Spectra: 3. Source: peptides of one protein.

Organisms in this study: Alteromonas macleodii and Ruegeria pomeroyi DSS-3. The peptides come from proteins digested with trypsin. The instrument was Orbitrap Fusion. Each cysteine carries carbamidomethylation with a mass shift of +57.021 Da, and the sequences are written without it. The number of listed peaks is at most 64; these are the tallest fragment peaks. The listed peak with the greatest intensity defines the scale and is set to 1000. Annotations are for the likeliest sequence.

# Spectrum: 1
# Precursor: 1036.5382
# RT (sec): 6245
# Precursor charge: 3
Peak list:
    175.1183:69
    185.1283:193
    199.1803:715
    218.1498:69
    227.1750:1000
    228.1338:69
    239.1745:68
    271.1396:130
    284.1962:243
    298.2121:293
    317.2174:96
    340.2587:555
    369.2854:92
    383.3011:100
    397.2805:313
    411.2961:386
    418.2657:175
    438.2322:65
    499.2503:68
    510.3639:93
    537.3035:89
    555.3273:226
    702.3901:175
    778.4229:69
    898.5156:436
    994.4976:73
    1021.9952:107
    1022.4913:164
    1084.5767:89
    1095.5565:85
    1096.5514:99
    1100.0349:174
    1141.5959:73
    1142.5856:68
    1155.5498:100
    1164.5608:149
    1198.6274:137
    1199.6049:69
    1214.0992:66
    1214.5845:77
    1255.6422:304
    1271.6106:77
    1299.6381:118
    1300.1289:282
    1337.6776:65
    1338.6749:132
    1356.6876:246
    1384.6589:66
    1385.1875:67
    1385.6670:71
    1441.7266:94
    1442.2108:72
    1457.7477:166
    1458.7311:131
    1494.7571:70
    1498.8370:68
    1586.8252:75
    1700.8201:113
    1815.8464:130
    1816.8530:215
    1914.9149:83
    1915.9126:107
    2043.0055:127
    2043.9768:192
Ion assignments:
  218.15 y2
  317.22 y3
  418.27 y4
  555.33 y5
  702.39 y6
  898.52 y8
  1084.58 y10
  1141.60 y11
  1198.63 y12
  1255.64 y13
  1356.69 y14
  1457.75 y15
  1700.82 y17
  1815.85 y18
  1914.91 y19
  1022.00 y21^2
  1100.03 y23^2
  1164.56 y24^2
  1214.10 y25^2
  227.18 b2
  340.26 b3
  411.30 b4
  510.36 b5
  1338.67 y14-H2O
  1155.55 y24-H2O^2
  199.18 a2
  383.30 a4
  185.13 int. LA
  228.13 int. AVG
  271.14 int. VGN
  284.20 int. LAV
  298.21 int. ILA
  397.28 int. ILAV
  1022.49 y21^2 M+1
  1816.85 y18 M+1
  1915.91 y19 M+1
Candidate sequences:
1) IILAVGNVEGVGAVDDQTTGGGGEPVFHTVAK 99%

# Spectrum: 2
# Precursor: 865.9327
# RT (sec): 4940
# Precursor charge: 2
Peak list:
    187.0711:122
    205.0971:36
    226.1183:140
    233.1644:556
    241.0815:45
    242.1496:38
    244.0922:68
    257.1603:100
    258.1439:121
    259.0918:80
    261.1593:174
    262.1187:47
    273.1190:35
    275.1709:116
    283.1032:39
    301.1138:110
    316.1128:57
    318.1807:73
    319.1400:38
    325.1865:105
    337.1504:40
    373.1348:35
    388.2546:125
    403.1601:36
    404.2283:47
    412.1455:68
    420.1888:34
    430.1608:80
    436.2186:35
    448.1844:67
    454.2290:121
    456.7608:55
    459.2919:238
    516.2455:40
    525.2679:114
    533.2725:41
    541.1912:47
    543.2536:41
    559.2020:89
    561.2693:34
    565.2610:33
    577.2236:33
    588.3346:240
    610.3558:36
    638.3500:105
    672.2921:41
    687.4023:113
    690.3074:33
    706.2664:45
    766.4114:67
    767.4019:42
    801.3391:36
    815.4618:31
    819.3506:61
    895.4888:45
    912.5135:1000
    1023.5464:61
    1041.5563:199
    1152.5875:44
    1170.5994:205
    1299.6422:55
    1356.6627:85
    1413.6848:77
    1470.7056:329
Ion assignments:
  275.17 y2
  388.25 y3
  459.29 y4
  588.33 y5
  687.40 y6
  815.46 y7
  912.51 y8
  456.76 y8^2
  1041.56 y9
  1170.60 y10
  1299.64 y11
  1356.66 y12
  1413.68 y13
  1470.71 y14
  261.16 b2
  318.18 b3
  561.27 b6
  690.31 b7
  819.35 b8
  257.16 y2-H2O
  258.14 y2-NH3
  895.49 y8-NH3
  1023.55 y9-H2O
  1152.59 y10-H2O
  543.25 b6-H2O
  672.29 b7-H2O
  801.34 b8-H2O
  233.16 a2
  533.27 a6
  187.07 int. GE
  205.10 int. FG
  226.12 int. PQ
  241.08 int. EE-H2O
  242.15 int. LQ
  244.09 int. GGE
  259.09 int. EE
  262.12 int. FGG
  301.11 int. GGGE
  316.11 int. GEE
  319.14 int. FGGG
  325.19 int. PQV
  373.13 int. GGEE
  454.23 int. EPQV
  525.27 int. PQVEA
  638.35 int. PQVEAL
Candidate sequences:
1) LFGGGEEEPQVEALQK 99%

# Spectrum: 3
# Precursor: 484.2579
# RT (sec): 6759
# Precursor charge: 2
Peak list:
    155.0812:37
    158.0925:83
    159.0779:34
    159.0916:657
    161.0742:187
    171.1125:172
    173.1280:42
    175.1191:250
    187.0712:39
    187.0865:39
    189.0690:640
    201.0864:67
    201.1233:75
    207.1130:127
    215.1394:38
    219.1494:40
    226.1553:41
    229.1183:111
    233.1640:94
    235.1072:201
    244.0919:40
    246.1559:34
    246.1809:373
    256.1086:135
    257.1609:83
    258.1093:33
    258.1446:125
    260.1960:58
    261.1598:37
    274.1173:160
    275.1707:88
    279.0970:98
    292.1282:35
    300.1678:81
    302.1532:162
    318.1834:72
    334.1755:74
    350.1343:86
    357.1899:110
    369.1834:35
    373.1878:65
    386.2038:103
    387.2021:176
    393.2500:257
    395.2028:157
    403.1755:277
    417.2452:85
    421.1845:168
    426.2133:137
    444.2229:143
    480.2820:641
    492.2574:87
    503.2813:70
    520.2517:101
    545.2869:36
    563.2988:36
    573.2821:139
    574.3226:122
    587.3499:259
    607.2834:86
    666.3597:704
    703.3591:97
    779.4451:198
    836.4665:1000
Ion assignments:
  246.18 y2
  393.25 y3
  480.28 y4
  666.36 y5
  779.45 y6
  836.47 y7
  189.07 b2
  302.15 b3
  161.07 a2
  171.11 int. GL
  207.11 int. SF-CO
  235.11 int. SF
  256.11 int. WS-H2O
  274.12 int. WS
  334.18 int. SFV
  357.19 int. GLW
  387.20 int. LWS
  403.18 int. WSF-H2O
  421.18 int. WSF
  444.22 int. GLWS
  520.25 int. WSFV
  159.09 immonium W
Candidate sequences:
1) MGLWSFVK 99%

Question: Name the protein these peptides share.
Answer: LysM/phospholipid-binding domain protein (SPO3004, Q5LP46, Ruegeria pomeroyi).

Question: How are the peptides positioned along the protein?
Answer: MGLWSFVK (1-8), LFGGGEEEPQVEALQK (14-29), IILAVGNVEGVGAVDDQTTGGGGEPVFHTVAK (65-96).

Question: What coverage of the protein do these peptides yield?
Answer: Of the 142 residues in the protein, the peptides cover 56, or 39%.